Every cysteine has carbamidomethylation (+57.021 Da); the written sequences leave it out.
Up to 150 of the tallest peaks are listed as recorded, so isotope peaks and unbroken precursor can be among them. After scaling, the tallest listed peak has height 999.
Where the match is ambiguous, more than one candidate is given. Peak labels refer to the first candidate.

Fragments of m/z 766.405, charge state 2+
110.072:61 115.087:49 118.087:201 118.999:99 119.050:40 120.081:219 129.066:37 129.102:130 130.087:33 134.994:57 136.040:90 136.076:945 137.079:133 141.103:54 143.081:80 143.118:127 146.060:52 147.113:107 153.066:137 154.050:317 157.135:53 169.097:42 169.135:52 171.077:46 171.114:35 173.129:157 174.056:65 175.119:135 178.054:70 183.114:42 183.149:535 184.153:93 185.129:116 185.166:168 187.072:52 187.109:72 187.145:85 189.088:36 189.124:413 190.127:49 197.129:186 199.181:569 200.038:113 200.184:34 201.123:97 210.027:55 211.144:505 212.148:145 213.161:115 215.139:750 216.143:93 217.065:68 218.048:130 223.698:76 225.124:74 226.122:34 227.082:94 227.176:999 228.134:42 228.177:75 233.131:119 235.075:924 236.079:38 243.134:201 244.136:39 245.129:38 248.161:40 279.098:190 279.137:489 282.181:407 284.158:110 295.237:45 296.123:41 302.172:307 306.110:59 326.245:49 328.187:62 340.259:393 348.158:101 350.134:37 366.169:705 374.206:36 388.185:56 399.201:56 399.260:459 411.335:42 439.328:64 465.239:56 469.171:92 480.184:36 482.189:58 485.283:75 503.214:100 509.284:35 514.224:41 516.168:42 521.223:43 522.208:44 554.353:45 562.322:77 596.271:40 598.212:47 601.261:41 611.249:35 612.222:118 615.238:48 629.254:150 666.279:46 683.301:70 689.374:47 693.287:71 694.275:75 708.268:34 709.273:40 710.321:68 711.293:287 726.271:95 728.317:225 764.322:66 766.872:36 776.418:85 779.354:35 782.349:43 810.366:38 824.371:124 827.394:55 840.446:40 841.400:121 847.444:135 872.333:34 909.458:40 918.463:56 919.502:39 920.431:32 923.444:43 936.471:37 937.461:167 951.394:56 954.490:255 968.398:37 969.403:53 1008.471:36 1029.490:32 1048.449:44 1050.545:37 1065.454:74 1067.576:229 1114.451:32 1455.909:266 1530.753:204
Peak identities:
y2 +M[Oxidation]L: 279.14
y3 +S: 366.17
y4 +V: 465.24
b2 +LL: 227.18
b3 +I: 340.26
b4 +V: 439.33
b5 +D: 554.35
b8 +DNG: 840.45
b9 +N: 954.49
b10 +L: 1067.58
y2-CH4SO: 215.14
y3-CH4SO: 302.17
y3-H2O: 348.16
y10-CH4SO: 1029.49
b9-H2O: 936.47
b9-NH3: 937.46
b10-NH3: 1050.55
a2: 199.18
a4: 411.34
internal LIV: 326.25
internal IVD: 328.19
internal NGNL: 399.20
a2 M+1: 200.18
y2-CH4SO M+1: 216.14
b2 M+1: 228.18
First choice: LLIVDDNGNLVSM[Oxidation]L - high
Elemental formula: C66H114N16O23S; Monoisotopic mass: 1530.7963 Da; Matched intensity: 29%; Cleavages seen: 9 of 13; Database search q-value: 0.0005; Precursor neutral mass: 1530.795 Da; Order not shown by the fragments: D6-G8, M13-L14

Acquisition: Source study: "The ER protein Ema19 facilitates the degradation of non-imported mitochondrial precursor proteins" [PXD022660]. The study covers Chlamydomonas reinhardtii and Saccharomyces cerevisiae. The peptides result from digestion with trypsin. Data acquired on Q Exactive HF. Note that fragments of known charge are reported as if singly charged.